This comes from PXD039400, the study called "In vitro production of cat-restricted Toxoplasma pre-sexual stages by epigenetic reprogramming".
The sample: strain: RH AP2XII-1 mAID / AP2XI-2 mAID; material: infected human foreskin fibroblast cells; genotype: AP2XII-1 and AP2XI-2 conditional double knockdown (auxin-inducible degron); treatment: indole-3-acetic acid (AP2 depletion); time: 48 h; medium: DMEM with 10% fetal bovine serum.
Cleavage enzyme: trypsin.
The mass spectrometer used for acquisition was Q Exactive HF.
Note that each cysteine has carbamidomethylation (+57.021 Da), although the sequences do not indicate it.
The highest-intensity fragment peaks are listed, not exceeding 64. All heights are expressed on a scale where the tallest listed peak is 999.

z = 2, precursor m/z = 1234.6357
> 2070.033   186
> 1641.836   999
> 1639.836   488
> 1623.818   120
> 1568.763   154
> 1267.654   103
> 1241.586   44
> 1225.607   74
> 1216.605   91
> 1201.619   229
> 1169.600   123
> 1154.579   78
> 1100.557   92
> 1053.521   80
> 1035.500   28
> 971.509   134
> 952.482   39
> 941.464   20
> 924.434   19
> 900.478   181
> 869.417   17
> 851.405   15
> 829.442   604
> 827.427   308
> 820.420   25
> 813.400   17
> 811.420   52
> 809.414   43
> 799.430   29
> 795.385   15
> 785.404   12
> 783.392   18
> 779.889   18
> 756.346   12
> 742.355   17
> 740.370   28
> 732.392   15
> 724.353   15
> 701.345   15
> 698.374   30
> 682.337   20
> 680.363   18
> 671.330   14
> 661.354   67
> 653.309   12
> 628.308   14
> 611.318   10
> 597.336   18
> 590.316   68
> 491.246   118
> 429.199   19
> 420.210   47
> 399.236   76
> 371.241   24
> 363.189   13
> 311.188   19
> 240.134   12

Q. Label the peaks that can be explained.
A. 363.189: y3 +SEK, 420.210: y4 +G, 491.246: y5 +A, 590.316: y6 +V, 661.354: y7 +A, 732.392: y8 +A, 829.442: y9 +P, 900.478: y10 +A, 971.509: y11 +A, 1100.557: y12 +E, 1201.619: y13 +T, 1641.836: y17, 2070.033: y21, 1035.500: y21^2, 399.236: b5, 597.336: b7 +PT, 698.374: b8 +T, 827.427: b9 +E, 1053.521: b11 +PE, 1154.579: b12 +T, 1267.654: b13 +L, 1568.763: b16 +TEA, 1639.836: b17 +A, 820.420: b17^2, 811.420: y9-18, 1623.818: y17-18, 240.134: b3-17, 680.363: b8-18, 809.414: b9-18, 740.370: b15-18^2, 371.241: a5, 799.430: a9, 1225.607: precursor-18^2, 429.199: PTTE internal, 671.330: PETLTE internal

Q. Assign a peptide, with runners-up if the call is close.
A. KAGAAPTTEPETLTEAAPAAVAGSEK
ID confidence: firm

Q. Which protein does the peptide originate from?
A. Myosin light chain 2, putative (BN1205_054400, V5B269, Toxoplasma gondii), residues 211 to 236.